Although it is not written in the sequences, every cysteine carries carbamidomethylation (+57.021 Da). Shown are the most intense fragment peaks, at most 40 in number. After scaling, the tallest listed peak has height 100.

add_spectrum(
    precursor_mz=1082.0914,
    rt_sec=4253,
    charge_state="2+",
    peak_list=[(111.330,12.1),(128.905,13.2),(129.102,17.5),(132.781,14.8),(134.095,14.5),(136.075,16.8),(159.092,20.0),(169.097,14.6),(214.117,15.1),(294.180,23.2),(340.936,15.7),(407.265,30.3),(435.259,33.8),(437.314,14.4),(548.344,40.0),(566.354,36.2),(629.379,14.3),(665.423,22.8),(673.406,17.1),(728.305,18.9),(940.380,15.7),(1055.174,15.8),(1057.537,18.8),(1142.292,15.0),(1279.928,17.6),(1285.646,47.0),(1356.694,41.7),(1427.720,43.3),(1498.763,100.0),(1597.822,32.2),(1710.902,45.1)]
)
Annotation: 1057.54 is y(9) | 1285.65 is y(11) +DI | 1356.69 is y(12) +A | 1427.72 is y(13) +A | 1498.76 is y(14) +A | 1597.82 is y(15) +V | 1710.90 is y(16) +L | 566.35 is b(5) | 665.42 is b(6) +V | 435.26 is b(4)-H2O | 548.34 is b(5)-H2O | 214.12 is internal AAA | 437.31 is internal PLIL
Proposed sequence: EPLILVAAADIANNLNQLDR
Chance of being right: 90%
Modified residues: none; Elemental formula: C94H159N27O31; Mass error: -0.6 ppm; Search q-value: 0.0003; Specificity: one end was not made by the enzyme; Order not shown by the fragments: E1-I4, D10-I11, A12-R20

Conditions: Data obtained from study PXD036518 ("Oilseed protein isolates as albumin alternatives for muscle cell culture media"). Sample details: organism: Brassica napus; material: rapeseed protein isolate; extract: alkaline extraction, acid precipitation, soluble at pH 7.2, ultrafiltration 3 kDa. The protein sample was treated with trypsin for digestion. Precursors were fragmented using HCD; instrument: Orbitrap Exploris 480.